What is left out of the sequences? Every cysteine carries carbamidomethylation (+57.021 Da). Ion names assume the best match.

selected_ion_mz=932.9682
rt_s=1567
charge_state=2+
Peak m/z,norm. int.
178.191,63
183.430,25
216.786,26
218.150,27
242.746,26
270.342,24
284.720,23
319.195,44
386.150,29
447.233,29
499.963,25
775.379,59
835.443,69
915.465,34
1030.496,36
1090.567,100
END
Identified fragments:
218.150 → y2
319.195 → y3
386.150 → internal-PGCA
775.379 → y8
835.443 → b9
915.465 → b10-NH3
1030.496 → y11
1090.567 → b12
ID: RAPTGPPGTPGTPGCAATAK
Assignment confidence: toss-up, 60%
Measured neutral mass: 1863.922 Da

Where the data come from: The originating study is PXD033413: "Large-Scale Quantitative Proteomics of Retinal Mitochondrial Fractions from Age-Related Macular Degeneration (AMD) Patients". This sample is of Homo sapiens origin. Experimental condition: material: retinal pigment epithelium, organelle-enriched fraction; clinical group: no AMD (Minnesota Grading System stage 1). The proteins had been digested by trypsin. MS instrument: Orbitrap Fusion Lumos.